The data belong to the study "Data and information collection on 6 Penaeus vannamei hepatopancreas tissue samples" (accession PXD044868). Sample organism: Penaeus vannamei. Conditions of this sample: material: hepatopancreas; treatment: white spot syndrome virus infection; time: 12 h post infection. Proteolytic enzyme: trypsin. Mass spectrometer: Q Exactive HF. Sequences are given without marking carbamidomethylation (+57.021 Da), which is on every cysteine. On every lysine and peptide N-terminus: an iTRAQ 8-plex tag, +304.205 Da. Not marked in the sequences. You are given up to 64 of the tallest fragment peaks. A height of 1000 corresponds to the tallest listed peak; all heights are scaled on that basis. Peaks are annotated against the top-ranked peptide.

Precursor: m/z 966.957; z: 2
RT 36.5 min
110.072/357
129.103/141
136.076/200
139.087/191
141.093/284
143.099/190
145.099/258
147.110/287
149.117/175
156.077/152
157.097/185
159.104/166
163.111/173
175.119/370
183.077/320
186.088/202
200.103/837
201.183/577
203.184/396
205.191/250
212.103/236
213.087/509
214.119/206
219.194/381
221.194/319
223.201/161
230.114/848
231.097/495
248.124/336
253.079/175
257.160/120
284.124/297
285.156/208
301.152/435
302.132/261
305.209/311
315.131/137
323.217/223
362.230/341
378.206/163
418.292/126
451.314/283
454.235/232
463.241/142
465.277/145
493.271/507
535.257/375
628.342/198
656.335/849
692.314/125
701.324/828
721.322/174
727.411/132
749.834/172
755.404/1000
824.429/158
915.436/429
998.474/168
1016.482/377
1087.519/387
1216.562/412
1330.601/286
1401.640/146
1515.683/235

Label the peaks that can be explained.
y2 = 248.12, b1 = 362.23, b2 = 493.27, b3 = 656.34, b4 = 755.40, b5 = 915.44, b6 = 1016.48, b7 = 1087.52, b8 = 1216.56, b9 = 1330.60, b10 = 1401.64, b12 = 1515.68, y2-18 = 230.11, y2-17 = 231.10, y3-18 = 301.15, y3-17 = 302.13, b6-18 = 998.47, a2 = 465.28, a3 = 628.34, a4 = 727.41, GV-28 internal = 129.10, GV internal = 157.10, NA internal = 186.09, AQ internal = 200.10, GGV internal = 214.12, AGGV internal = 285.16, AEN internal = 315.13, imm(Y) = 136.08

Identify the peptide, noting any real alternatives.
GMYVCTAENAGGVAQT
Estimated confidence: near certain
Alternative assignments: none